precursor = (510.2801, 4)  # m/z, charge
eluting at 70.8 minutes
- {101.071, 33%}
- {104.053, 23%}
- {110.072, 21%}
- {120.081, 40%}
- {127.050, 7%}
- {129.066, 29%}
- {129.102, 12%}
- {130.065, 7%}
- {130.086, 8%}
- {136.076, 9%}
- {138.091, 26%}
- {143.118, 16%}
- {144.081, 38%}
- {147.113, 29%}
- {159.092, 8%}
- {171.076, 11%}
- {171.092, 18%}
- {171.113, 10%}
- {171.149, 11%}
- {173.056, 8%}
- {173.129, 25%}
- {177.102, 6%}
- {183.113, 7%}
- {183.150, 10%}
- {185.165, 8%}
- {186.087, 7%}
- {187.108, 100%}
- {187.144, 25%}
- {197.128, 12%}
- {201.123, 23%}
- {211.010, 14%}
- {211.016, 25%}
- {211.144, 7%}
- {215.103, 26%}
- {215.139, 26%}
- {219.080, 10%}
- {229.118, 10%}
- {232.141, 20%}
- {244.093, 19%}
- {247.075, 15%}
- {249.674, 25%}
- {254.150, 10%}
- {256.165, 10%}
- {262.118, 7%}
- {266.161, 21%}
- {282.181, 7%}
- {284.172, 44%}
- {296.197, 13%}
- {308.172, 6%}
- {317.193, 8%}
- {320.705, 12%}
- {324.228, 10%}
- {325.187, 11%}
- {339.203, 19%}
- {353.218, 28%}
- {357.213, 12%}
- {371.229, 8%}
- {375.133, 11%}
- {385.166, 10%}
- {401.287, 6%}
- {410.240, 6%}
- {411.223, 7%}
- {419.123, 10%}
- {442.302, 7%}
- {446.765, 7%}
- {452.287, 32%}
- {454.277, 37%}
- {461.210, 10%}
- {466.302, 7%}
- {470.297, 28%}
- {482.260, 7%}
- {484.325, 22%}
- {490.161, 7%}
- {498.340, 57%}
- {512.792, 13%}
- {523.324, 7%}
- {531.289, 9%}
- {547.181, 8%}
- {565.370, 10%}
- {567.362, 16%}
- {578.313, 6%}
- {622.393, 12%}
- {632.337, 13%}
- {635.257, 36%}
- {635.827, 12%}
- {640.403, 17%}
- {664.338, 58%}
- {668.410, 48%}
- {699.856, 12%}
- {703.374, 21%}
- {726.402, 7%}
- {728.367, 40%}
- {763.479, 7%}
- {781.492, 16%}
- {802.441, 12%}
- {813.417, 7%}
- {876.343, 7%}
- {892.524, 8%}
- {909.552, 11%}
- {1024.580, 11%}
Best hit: ITVVGLGAGDMDQLTIGIHK (near certain)
Calculated monoisotopic mass: 2037.0929 Da
Share of listed intensity explained: 45%
Source protein: Uncharacterized protein YabN (yabN, P37556)
Observed mass: 2037.091 Da
Assignments: {"y12^2+": 664.338, "y6": 668.410, "y2": 284.172, "y14^2+": 728.367, "y4": 454.277, "Imm-Q": 101.071, "b5-H2O": 452.287, "y1": 147.113, "b5": 470.297, "b2": 215.139, "a2": 187.144, "Imm-M": 104.053, "y2-H2O": 266.161, "Imm-H": 110.072, "internal AGD": 244.093, "b7": 640.403, "y7": 781.492, "y5": 567.362, "b3-H2O": 296.197, "y9^2+": 512.792, "y1-H2O": 129.102, "y11^2+": 635.827, "internal TVVG": 357.213, "b7-H2O": 622.393, "y13^2+": 699.856, "b2-H2O": 197.128, "y9": 1024.580, "y8": 909.552, "internal MDQ": 375.133, "internal VVG": 256.165, "internal GDMD": 419.123, "b6-H2O": 565.370, "y1-NH3": 130.086, "y8-NH3": 892.524, "a5": 442.302, "internal DMDQ": 490.161, "internal GAG": 186.087, "y8-NH3^2+": 446.765, "y7-H2O": 763.479, "y16^2+": 813.417, "y10^2+": 578.313, "internal GIH": 308.172}

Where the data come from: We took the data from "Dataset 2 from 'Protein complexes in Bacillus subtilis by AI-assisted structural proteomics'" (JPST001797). Organism(s): Bacillus subtilis subsp. subtilis str. 168. The sample: strain: 168; material: cell debris (insoluble fraction); treatment: in-cell crosslinking with DSSO; fraction: SCX 2, SEC 8. The peptides come from proteins digested with trypsin. Mass spectrometer used: Q Exactive HF.